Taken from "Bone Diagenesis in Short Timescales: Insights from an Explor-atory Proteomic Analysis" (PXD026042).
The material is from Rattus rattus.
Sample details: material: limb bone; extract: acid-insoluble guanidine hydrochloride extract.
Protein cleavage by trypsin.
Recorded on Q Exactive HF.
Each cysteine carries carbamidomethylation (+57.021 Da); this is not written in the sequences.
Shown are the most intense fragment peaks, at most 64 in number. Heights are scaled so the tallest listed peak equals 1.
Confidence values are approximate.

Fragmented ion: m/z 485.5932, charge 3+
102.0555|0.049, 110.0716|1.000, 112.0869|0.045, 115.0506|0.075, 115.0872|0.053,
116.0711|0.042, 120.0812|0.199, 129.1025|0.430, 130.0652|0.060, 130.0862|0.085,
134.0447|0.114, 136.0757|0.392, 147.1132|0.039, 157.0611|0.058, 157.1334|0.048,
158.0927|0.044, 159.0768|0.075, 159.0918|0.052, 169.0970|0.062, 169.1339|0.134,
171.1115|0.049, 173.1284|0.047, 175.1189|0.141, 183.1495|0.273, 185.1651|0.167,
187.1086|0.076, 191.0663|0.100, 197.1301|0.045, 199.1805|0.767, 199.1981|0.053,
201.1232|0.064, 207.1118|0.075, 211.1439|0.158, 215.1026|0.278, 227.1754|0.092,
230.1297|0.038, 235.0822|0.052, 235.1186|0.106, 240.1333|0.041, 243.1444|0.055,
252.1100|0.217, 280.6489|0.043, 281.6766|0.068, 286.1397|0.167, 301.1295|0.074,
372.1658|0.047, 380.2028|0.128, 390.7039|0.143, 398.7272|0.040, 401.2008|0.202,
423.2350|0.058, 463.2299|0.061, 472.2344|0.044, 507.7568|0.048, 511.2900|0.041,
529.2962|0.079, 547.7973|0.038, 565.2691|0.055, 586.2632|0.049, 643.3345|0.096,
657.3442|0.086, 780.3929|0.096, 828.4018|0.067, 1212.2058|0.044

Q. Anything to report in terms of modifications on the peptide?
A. Negative.

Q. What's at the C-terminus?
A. Aspartate [D].

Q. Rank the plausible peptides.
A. LIVDAYHNKPIGD
Estimated confidence: very strong, 99%
Also possible: none

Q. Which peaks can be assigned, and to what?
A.
| m/z | ion |
|---|---|
| 110.07 | Imm-H |
| 134.04 | y1 |
| 136.08 | Imm-Y |
| 171.11 | internal-IG |
| 183.15 | internal-PI-CO |
| 187.11 | internal-VD-CO |
| 191.07 | y2 |
| 199.18 | a2 |
| 211.14 | internal-PI |
| 215.10 | internal-VD |
| 227.18 | b2 |
| 243.14 | internal-NK |
| 252.11 | internal-HN |
| 286.14 | y3-H2O |
| 301.13 | internal-YH |
| 372.17 | internal-AYH |
| 380.20 | internal-HNK |
| 390.70 | y7^2 |
| 401.20 | y4 |
| 463.23 | y8-H2O^2 |
| 472.23 | y8^2 |
| 507.76 | y9^2 |
| 511.29 | y5-H2O |
| 529.30 | y5 |
| 565.27 | y10^2 |
| 643.33 | y6 |
| 780.39 | y7 |

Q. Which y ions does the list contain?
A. y1, y2, y4, y5, y6, y7, y8, y9 and y10.